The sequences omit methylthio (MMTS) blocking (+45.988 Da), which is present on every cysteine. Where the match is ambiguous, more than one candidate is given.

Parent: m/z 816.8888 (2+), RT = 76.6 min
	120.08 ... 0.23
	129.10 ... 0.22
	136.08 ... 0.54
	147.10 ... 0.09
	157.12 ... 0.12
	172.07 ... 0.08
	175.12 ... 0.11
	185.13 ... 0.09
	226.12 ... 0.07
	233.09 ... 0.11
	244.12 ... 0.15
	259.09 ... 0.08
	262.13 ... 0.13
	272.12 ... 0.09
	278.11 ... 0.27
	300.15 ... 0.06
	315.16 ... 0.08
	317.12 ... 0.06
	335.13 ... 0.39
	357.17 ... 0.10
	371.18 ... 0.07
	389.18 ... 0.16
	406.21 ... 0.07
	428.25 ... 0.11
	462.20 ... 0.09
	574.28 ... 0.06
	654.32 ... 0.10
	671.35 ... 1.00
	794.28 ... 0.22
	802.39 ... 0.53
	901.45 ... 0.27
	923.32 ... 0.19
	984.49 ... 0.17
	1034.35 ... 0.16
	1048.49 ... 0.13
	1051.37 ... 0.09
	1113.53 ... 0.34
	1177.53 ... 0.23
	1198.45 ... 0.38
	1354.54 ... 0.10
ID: LADGVEM(ox)VMPGENVR - very high
Mass error: -1.0 ppm
Share of listed intensity explained: 42%
Backbone bonds with an ion: 8 of 14
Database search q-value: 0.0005
From protein: Elongation factor Tu (tuf, A8FKQ5)
Protein positions: 349-363
Residues whose order the peaks leave open: L1-A2, D3-G4, P10-V14
Peak assignments: y6 671.35; y7 802.39; y10-CH4SO 1113.53; y8 901.45; y10 1177.53; y9-CH4SO 984.49; y9 1048.49; y1 175.12; b4 357.17; y6-NH3 654.32; b2 185.13; internal DGV 272.12

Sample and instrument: This sample is of Campylobacter jejuni subsp. jejuni 81116 origin. Sample details: strain: 81116; genome: CP000814; material: cells; extract: periplasmic proteins (osmotic shock, TCA precipitation); medium: BHI with 5% fetal bovine serum; time: 16-18 h; setting: microaerobic, 37 °C. The digestion used trypsin. The data come from Q Exactive.